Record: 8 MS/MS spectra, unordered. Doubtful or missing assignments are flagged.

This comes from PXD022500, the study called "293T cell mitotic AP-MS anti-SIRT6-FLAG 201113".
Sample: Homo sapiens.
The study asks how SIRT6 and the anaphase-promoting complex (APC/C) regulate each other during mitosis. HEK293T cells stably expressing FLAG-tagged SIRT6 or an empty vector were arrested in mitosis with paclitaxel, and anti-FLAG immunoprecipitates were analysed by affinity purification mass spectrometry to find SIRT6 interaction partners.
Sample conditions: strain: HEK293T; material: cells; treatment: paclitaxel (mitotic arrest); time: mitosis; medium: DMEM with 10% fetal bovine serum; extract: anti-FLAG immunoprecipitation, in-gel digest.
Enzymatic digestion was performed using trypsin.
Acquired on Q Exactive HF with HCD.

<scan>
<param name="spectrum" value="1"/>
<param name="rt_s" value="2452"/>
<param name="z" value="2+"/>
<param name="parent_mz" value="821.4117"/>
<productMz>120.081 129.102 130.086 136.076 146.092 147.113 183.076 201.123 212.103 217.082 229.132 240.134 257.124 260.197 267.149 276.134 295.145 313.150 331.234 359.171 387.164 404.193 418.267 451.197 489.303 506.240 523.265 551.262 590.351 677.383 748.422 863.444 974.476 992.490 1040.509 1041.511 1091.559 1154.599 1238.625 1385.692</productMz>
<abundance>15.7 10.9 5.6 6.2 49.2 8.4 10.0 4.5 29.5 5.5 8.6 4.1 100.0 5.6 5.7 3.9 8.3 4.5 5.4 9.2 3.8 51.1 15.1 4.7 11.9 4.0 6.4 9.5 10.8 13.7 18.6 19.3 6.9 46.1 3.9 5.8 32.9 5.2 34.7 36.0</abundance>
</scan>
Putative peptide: [+57.0215]-AQFFVEDASTASALK
Reliability: 70%
Precursor neutral mass: 1640.809 Da
Fragment assignments: 147.113 y1, 260.197 y2, 331.234 y3, 418.267 y4, 489.303 y5, 590.351 y6, 677.383 y7, 748.422 y8, 863.444 y9, 992.490 y10, 1091.559 y11, 1238.625 y12, 1385.692 y13, 257.124 b2, 404.193 b3, 551.262 b4, 129.102 y1-H2O, 130.086 y1-NH3, 974.476 y10-H2O, 387.164 b3-NH3, 229.132 a2, 523.265 a4, 267.149 FF-CO internal, 276.134 QF internal, 295.145 FF internal, 120.081 immonium F

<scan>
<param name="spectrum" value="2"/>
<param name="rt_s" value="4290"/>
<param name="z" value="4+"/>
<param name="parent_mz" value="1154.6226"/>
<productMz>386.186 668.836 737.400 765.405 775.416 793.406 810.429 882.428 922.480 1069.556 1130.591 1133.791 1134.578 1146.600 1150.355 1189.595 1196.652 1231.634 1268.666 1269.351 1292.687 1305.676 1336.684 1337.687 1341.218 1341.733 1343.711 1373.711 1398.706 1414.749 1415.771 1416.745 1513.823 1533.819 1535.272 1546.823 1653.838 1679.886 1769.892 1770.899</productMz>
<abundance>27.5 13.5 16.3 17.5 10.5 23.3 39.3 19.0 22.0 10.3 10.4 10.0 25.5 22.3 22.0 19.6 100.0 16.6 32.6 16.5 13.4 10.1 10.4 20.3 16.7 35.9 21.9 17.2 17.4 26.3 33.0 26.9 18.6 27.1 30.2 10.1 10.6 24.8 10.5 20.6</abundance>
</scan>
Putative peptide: QANLVHFPPGFQPIPC[+57.0215]KPLFFDLALNHVAFPPLEDKLEQK picked at isotope +3
Reliability: 90%
Explained intensity: 49% | Precursor neutral mass: 4614.461 Da (M+3 peak) | Order not fixed by the main ion series: Q1-F7, P8-Q12, P13-I14, P15-K17, L19-F20, F21-H27, P31-K40
Fragment assignments: 1196.652 y10, 1343.711 y11, 1414.749 y12, 1513.823 y13, 775.416 y20³⁺, 1292.687 y22²⁺, 1341.218 y23²⁺, 1533.819 y26²⁺, 810.429 b7, 1336.684 b12, 668.836 b12²⁺, 1546.823 b14, 793.406 b7-NH3, 765.405 b14-NH3²⁺, 1415.771 b25-H2O²⁺, 386.186 PC[+57.0215]K internal, 1337.687 b12 M+1

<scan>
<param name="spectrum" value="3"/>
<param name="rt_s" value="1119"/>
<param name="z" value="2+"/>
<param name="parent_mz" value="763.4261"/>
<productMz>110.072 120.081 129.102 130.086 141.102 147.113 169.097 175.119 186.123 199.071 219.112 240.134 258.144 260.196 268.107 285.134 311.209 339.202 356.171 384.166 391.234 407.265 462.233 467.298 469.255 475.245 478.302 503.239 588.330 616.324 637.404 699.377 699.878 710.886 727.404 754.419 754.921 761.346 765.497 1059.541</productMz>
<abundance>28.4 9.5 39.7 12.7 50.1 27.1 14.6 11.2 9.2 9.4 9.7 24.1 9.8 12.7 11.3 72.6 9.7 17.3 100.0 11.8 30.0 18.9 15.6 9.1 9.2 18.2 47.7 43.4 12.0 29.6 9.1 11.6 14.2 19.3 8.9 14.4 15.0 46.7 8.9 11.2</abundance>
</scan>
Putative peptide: KPAAVLK[+57.0215]PSDWEK
Reliability: 25%
Precursor neutral mass: 1524.838 Da
Fragment assignments: 147.113 y1, 462.233 y3, 761.346 y6, 1059.541 y8, 699.377 y12²⁺, 467.298 b5, 765.497 b7, 129.102 y1-H2O, 130.086 y1-NH3, 258.144 y2-H2O, 754.419 p-H2O²⁺, 240.134 PAA internal, 339.202 PAAV internal, 637.404 PAAVLK[+57.0215] internal, 699.878 y12²⁺ M+1, 754.921 p-H2O²⁺ M+1

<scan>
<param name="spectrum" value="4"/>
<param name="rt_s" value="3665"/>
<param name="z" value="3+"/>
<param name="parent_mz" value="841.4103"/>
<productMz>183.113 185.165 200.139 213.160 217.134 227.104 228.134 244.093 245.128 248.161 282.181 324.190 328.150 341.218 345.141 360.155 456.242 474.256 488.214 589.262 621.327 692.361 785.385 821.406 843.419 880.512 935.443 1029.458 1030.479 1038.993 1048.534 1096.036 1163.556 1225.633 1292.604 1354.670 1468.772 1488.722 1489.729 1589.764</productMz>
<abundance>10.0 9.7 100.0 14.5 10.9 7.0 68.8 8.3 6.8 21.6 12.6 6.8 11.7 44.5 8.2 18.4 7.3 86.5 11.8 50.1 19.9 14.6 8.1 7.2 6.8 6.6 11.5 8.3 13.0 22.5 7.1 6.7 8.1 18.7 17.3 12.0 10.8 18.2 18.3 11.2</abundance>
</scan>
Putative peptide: NLIPFDQM[+57.0215]TIEDLNEAFPETK
Reliability: 40%
Could also be: NLIPFD[+57.0215]QMTIEDLNEAFPETK [30%]
The fragments leave the site open.
Precursor neutral mass: 2521.209 Da
Fragment assignments under the best match: 248.161 y2, 474.256 y4, 621.327 y5, 692.361 y6, 821.406 y7, 935.443 y8, 1048.534 y9, 1163.556 y10, 1292.604 y11, 228.134 b2, 341.218 b3, 456.242 y4-H2O, 1488.722 y13-H2O, 324.190 b3-NH3, 200.139 a2, 217.134 PF-CO internal, 227.104 PE internal, 244.093 DQ internal, 245.128 PF internal, 328.150 PET internal, 360.155 PFD internal, 488.214 PFDQ internal, 1489.729 y13-H2O M+1

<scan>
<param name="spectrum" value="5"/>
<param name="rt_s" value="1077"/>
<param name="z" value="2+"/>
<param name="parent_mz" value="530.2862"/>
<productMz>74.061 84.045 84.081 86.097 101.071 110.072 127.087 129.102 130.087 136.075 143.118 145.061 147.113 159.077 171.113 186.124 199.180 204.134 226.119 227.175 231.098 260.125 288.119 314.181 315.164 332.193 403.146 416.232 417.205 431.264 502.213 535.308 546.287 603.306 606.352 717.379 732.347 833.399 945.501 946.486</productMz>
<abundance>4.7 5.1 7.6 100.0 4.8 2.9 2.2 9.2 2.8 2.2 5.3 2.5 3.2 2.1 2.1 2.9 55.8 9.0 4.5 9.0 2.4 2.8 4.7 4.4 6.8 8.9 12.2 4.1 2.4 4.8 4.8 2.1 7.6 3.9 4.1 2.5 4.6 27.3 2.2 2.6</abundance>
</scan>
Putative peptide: LITE[+57.0215]DVQGK
Reliability: 50%
Could also be: LITED[+57.0215]VQGK [25%]
The fragments leave the site open.
Precursor neutral mass: 1058.558 Da
Fragment assignments under the best match: 147.113 y1, 204.134 y2, 332.193 y3, 431.264 y4, 546.287 y5, 732.347 y6, 833.399 y7, 417.205 y7²⁺, 946.486 y8, 227.175 b2, 129.102 y1-H2O, 130.087 y1-NH3, 186.124 y2-H2O, 314.181 y3-H2O, 315.164 y3-NH3, 199.180 a2, 260.125 TE[+57.0215]-CO internal, 288.119 TE[+57.0215] internal, 403.146 TE[+57.0215]D internal, 502.213 TE[+57.0215]DV internal, 74.061 immonium T, 84.045 immonium Q-NH3, 84.081 immonium K-NH3, 86.097 immonium L/I, 101.071 immonium Q

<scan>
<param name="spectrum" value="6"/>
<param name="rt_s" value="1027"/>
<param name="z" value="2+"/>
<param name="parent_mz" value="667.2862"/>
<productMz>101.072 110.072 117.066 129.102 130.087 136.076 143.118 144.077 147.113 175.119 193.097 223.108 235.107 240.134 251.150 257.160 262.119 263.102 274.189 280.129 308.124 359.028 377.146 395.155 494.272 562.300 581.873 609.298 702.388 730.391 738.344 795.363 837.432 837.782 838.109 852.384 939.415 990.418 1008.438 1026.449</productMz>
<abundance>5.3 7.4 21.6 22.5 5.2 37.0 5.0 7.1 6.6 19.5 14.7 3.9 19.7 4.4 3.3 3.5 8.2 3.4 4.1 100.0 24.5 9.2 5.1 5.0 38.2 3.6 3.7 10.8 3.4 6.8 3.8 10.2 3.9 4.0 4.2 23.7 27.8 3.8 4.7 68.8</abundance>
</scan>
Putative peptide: unknown
Precursor neutral mass: 1332.558 Da

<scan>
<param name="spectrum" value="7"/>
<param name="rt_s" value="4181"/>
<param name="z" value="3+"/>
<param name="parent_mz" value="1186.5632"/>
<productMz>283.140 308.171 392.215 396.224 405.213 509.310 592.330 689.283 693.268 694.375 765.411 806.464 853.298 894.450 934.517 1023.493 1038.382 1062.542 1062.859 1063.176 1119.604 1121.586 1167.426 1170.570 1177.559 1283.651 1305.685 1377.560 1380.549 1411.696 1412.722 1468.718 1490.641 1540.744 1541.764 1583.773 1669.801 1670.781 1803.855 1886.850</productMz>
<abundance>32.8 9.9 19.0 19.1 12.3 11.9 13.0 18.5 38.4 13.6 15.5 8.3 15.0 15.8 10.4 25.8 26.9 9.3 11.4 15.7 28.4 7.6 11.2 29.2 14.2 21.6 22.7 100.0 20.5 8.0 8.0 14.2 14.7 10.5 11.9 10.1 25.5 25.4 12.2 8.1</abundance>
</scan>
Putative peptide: AHVIC[+57.0215]LAEEFLQEEPGQLLPLEGQC[+57.0215]PC[+57.0215]C[+57.0215]EK picked at isotope +3
Reliability: 90%
Could also be: AHVIC[+57.0215]LAEEFLQEEPGQ[+0.9840]LLPLEGQC[+57.0215]PC[+57.0215]C[+57.0215]EK picked at isotope +2 [5%]
Either deamidation, or the instrument picked a heavier isotope.
Explained intensity: 62% | Precursor neutral mass: 3556.668 Da (M+3 peak) | Order not fixed by the main ion series: A1-V3, I4-L6, P15-L18, P20-L21, G23-Q24, P26-K30
Fragment assignments under the best match: 693.268 y5, 853.298 y6, 1038.382 y8, 1167.426 y9, 1377.560 y11, 689.283 y11²⁺, 1490.641 y12, 308.171 b3, 694.375 b6, 765.411 b7, 894.450 b8, 1023.493 b9, 1170.570 b10, 1283.651 b11, 1411.696 b12, 1540.744 b13, 1669.801 b14, 283.140 PGQ internal, 396.224 PGQL internal, 509.310 PGQLL internal

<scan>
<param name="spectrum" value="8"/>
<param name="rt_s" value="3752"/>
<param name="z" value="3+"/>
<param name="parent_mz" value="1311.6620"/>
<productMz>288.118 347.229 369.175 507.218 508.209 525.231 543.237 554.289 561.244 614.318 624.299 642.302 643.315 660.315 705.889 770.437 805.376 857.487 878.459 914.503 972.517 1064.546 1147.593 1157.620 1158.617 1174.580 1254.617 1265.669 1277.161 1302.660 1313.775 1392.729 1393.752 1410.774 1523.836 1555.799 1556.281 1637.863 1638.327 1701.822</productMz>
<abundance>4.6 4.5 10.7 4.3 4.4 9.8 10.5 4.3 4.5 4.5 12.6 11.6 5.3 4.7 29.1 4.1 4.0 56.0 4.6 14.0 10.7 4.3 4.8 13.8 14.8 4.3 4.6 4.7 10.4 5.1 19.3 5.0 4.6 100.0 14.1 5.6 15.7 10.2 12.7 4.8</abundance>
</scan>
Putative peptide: SSVGETVYGGSDELSDDITQQQLLPGVK[+57.0215]DPNLWTVK
Reliability: 40%
Precursor neutral mass: 3931.964 Da
Fragment assignments: 347.229 y3, 857.487 y7, 972.517 y8, 1157.620 y9, 1410.774 y12, 705.889 y12²⁺, 1523.836 y13, 1555.799 y28²⁺, 561.244 b6, 660.315 b7, 1393.752 y12-NH3, 543.237 b6-H2O, 642.302 b7-H2O, 805.376 b8-H2O, 288.118 GET internal, 554.289 PGVK[+57.0215]D internal, 1158.617 y9 M+1